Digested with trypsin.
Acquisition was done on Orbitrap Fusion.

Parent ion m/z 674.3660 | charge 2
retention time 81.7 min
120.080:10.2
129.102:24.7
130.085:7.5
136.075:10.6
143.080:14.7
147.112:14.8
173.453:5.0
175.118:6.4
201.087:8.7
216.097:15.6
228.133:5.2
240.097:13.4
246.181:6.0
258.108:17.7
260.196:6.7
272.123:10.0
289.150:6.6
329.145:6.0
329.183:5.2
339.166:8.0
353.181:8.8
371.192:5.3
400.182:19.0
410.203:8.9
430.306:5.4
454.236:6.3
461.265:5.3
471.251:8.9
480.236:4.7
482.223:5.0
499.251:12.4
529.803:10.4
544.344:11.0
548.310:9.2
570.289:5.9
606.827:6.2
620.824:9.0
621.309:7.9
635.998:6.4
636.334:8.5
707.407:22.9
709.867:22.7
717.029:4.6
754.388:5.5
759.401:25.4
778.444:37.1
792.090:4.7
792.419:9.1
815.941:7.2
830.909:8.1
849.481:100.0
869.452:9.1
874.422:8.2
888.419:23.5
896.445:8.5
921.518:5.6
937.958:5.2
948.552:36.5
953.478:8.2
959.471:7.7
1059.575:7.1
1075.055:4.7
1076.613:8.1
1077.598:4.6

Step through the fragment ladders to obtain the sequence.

Precursor m/z = 674.3660, charge = 2+, neutral mass = 1346.717 Da.

Series: y; read from: C-terminus; start: water plus a proton (19.018):
y1 147.112: +128.094 = K
y2 260.196: +113.084 = L/I
y4 430.306: +170.110 = a gap that could be A + V, or G + L/I
y5 544.344: +114.038 = N
y6 707.407: +163.063 = Y
y7 778.444: +71.037 = A
y8 849.481: +71.037 = A
y9 948.552: +99.071 = V
y10 1076.613: +128.061 = Q
Subtract the last y ion from the whole peptide (MH+): 271.11 = a gap that could be D + R

Reading from the N-terminal end, the b series starts at a proton (1.007):
b2 143.080: +142.073 = perhaps A + A
b3 272.123: +129.043 = E
b4 400.182: +128.059 = Q
b5 499.251: +99.069 = V
b6 570.289: +71.038 = A

Together the steps give <142.073>EQVAAYN<170.110>LK, with each open stretch written as its mass. L stands for leucine or isoleucine, which have the same mass.

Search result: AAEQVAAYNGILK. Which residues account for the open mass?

142.073 Da is AA, whose residues add up to 142.074.
170.110 Da is GI, whose residues add up to 170.106.
Whole peptide: calculated 1346.719 Da, measured 1346.717.

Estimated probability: 99%
Fragment matches:
- y1, 147.112
- y2, 260.196
- y4, 430.306
- y5, 544.344
- y6, 707.407
- y7, 778.444
- y8, 849.481
- y9, 948.552
- y10, 1076.613
- b2, 143.080
- b3, 272.123
- b4, 400.182
- b5, 499.251
- b6, 570.289
- y1-H2O, 129.102
- y1-NH3, 130.085
- y10-NH3, 1059.575
- b5-NH3, 482.223
- internal-AE, 201.087
- internal-QV, 228.133
- internal-EQ-H2O, 240.097
- internal-EQ, 258.108
- internal-AEQ, 329.145
- immonium Y, 136.075